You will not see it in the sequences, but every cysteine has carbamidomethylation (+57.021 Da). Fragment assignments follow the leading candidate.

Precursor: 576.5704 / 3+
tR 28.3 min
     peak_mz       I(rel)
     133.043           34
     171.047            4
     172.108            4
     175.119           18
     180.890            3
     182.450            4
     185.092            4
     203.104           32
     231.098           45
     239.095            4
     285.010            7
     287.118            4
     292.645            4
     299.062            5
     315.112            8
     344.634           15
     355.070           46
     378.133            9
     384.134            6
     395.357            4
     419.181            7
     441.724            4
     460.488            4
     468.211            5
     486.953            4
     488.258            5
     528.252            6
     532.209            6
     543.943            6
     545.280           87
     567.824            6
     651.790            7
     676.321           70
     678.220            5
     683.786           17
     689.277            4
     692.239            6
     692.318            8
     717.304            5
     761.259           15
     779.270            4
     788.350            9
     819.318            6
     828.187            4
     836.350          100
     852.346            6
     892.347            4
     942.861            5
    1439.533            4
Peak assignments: 836.350: y_7, 545.280: y_5, 676.321: y_6, 231.098: b_2, 133.043: C(cam) immonium, 203.104: a_2, 175.119: y_1, 761.259: b_7-18, 378.133: b_3, 315.112: int. PGC, 528.252: y_5-17, 819.318: y_7-17, 532.209: b_5, 692.239: b_6, 488.258: y_4, 468.211: b_5-64, 892.347: b_8, 779.270: b_7
Best candidate: TEM[+15.9949]PGCSLCMGNQAR, probability 95%
Modifications: oxidation on M3
Elemental formula: C65H110N22O25S4
Explained intensity: 68%
Backbone bonds with an ion: 10 of 14
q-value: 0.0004
Protein: Aconitate hydratase B (acnB, P74582)
Residues: 753-767
Organism: Synechocystis sp.
Precursor neutral mass: 1726.689 Da
Order not fixed by the main ion series: T1-E2, P4-G5, N12-A14

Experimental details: The sample comes from Synechocystis sp. PCC 6803 substr. GT-I. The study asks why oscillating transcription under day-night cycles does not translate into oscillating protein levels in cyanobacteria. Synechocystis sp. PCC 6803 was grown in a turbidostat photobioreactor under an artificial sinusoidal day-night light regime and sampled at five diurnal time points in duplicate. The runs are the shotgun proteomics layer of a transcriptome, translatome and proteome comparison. Recorded for this sample: strain: PCC 6803 substrain GT-I; material: cells; medium: BG-11; setting: turbidostat photobioreactor, artificial day-night light regime, 7% CO2. Protease for the digest: trypsin. Note that the data were acquired on Q Exactive HF with HCD fragmentation.